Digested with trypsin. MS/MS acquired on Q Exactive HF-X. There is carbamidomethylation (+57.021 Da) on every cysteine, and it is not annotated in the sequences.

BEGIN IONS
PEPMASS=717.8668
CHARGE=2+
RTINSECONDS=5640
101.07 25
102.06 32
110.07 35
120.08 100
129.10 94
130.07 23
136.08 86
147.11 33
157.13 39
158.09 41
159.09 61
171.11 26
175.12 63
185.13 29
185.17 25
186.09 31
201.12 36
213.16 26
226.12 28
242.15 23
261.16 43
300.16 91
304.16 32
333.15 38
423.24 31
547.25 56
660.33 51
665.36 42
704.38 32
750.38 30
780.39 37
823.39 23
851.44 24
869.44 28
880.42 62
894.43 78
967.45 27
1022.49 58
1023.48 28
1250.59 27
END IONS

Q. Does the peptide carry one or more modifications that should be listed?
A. No.

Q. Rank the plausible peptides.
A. {"LADLQNDEITFR": "high, 99%"}

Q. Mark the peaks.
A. 101.07 imm. Q; 102.06 imm. E; 120.08 imm. F; 157.13 a2; 158.09 y1-NH3; 175.12 y1; 185.13 b2; 300.16 b3; 423.24 y3; 665.36 y5; 780.39 y6; 894.43 y7; 1022.49 y8